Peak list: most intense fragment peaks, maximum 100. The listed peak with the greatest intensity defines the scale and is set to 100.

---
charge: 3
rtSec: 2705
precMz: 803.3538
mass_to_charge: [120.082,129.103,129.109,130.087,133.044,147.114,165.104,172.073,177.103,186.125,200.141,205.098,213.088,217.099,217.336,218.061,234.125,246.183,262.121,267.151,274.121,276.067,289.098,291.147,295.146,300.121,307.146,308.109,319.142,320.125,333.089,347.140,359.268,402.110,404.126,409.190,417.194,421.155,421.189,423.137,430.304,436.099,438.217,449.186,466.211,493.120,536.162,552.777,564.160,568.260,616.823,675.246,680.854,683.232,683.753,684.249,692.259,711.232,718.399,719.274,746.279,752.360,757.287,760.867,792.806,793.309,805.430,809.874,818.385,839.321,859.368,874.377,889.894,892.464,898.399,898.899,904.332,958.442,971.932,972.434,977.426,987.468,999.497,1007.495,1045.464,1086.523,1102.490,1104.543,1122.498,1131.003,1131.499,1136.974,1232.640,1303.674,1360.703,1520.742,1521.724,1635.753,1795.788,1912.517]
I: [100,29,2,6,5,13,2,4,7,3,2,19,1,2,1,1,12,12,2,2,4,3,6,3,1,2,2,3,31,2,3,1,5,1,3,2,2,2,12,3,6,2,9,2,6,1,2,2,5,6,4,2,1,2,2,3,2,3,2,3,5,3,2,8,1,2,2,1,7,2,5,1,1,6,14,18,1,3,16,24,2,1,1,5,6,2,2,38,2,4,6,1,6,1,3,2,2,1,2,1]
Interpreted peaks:
120.08 F immonium
129.10 y1-18
130.09 y1-17
133.04 C(cam) immonium
147.11 y1
172.07 int(GN)
177.10 a2
200.14 int(AK)
205.10 b2
213.09 int(PD)
218.06 int(C[+57.0215]G)
234.13 int(NF-28)
246.18 y2
262.12 int(NF)
267.15 int(FF-28)
276.07 int(C[+57.0215]D)
289.10 int(C[+57.0215]Q)
291.15 a3
295.15 int(FF)
300.12 int(PDS)
308.11 int(FC[+57.0215])
319.14 b3
333.09 int(DC[+57.0215]G)
359.27 y3
404.13 int(DC[+57.0215]GA)
409.19 int(NFF)
417.19 int(C[+57.0215]GAK)
423.14 int(FC[+57.0215]D)
430.30 y4
436.10 int(C[+57.0215]DC[+57.0215])
438.22 y8-17^2+
449.19 b4-17
466.21 b4
493.12 int(C[+57.0215]DC[+57.0215]G)
552.78 y10^2+
616.82 y11^2+
675.25 int(PDSSC[+57.0215]Q)
680.85 y13^2+
718.40 y6
752.36 y14-17^2+
760.87 y14^2+
793.31 b14-18^2+
805.43 y7
809.87 y15-17^2+
818.39 y15^2+
889.89 y16-17^2+
892.46 y8
898.40 y16^2+
898.90 y16^2+ 13C
971.93 y17^2+
972.43 y17^2+ 13C
1007.50 y9
1045.46 y18^2+
1086.52 y10-18
1102.49 y19^2+
1104.54 y10
1122.50 y20-17^2+
1131.00 y20^2+
1131.50 y20^2+ 13C
1232.64 y11
1303.67 y12
1360.70 y13
1520.74 y14
1635.75 y15
1795.79 y16
Suggested sequence: FGNFFC[+57.0215]DC[+57.0215]GAKPDSSC[+57.0215]QALVK
ID confidence: confident, 99%
Chemical formula: C103H154N28O33S3
Calculated mass: 2407.0395 Da
Matched intensity: 85%
Cleavages seen: 19 of 20
Organism: Trichoplusia ni
Measured neutral mass: 2407.040 Da

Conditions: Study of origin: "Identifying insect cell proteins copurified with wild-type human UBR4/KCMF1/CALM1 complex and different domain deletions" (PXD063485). The sample under study is from Trichoplusia ni. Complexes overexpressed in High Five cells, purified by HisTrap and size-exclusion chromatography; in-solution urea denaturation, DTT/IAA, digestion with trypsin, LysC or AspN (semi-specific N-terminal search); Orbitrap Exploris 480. The sample: strain: High Five cells; material: purified recombinant human UBR4/KCMF1/CALM1 complex with copurified insect proteins; extract: HisTrap affinity and size-exclusion purification. Digestion of the proteins employed trypsin. The spectra come from Orbitrap Exploris 480, and fragmentation was by HCD.